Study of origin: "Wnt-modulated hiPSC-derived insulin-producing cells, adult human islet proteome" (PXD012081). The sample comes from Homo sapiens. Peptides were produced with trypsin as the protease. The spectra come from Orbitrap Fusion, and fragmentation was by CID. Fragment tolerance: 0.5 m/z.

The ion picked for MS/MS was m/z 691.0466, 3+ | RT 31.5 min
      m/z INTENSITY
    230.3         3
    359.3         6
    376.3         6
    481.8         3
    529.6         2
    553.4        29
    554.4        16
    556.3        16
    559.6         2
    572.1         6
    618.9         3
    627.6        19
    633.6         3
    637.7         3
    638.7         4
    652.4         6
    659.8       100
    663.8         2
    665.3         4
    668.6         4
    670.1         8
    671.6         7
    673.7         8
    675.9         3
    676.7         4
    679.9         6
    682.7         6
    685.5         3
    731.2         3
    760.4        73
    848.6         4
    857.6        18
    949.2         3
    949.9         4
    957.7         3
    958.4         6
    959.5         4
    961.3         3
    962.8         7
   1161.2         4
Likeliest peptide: [+229.1629]-EPQGALERPPVDHGLAR
Posterior probability: 0.90
Mods: a TMT 6/10/11-plex tag on the N-terminus; Calculated monoisotopic mass: 2070.1173 Da; Explained intensity: 12%; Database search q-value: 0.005; Source protein: 2-oxoadipate dehydrogenase complex component E1 (DHTKD1, Q96HY7); Stretches of unproven order: E1-E7, R8-D12, H13-A16
What each peak is: y5 at 553.4; y10++ at 559.6; b16++ at 949.2; a3 or b8++ at 556.3